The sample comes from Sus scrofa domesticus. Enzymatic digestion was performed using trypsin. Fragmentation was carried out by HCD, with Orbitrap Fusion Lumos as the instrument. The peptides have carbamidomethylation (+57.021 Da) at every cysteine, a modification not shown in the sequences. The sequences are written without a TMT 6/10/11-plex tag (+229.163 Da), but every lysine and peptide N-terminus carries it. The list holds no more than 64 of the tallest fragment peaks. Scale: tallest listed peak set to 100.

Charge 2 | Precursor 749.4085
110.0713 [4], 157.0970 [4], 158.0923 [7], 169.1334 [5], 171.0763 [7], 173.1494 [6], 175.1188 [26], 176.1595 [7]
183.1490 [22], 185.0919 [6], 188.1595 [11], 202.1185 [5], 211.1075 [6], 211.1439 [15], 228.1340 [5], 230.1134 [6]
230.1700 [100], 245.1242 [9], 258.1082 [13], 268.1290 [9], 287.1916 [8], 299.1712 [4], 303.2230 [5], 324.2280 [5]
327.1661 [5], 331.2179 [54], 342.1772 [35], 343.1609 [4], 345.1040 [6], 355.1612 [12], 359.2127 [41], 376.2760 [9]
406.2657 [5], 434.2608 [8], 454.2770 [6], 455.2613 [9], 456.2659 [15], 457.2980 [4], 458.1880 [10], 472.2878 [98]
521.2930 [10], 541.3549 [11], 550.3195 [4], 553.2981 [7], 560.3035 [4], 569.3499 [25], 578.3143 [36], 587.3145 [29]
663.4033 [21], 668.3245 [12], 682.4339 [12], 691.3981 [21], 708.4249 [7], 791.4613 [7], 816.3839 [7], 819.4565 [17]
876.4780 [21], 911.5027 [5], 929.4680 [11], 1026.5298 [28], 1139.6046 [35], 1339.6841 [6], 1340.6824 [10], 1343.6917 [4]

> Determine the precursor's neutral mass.
It comes to 1496.802 Da, via (m/z − 1.00728) × 2.

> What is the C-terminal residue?
The residue is arginine (R).

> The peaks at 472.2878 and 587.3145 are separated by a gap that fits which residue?
Gap: 115.0267 | Match: aspartate (D) | Residue mass: 115.0269

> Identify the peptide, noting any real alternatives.
EPILNDDLPSR
Probability: 0.99

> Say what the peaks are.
{"157.0970": "internal PS-CO", "158.0923": "y1-NH3", "175.1188": "y1", "183.1490": "internal PI-CO", "185.0919": "internal PS", "211.1439": "internal PI", "228.1340": "internal LN", "230.1700": "tag ion", "245.1242": "y2-NH3", "324.2280": "internal PIL", "331.2179": "a1", "342.1772": "y3-NH3", "343.1609": "y6-NH3^2", "345.1040": "internal NDD", "359.2127": "b1", "454.2770": "y4-H2O", "455.2613": "y4-NH3", "456.2659": "b2", "458.1880": "internal LNDD", "472.2878": "y4", "541.3549": "a3", "553.2981": "internal PILND", "569.3499": "b3", "587.3145": "y5", "668.3245": "internal PILNDD", "682.4339": "b4", "816.3839": "y7", "911.5027": "b6", "929.4680": "y8", "1026.5298": "b7", "1139.6046": "b8"}

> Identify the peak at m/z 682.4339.
The ion at m/z 682.4339 is b4, corresponding to the first 4 residues (EPIL), charge 1+.

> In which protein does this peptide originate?
Flavin-containing monooxygenase (A0A8D1QH68), residues 281 to 291; it is shared, with other genes numbering 3.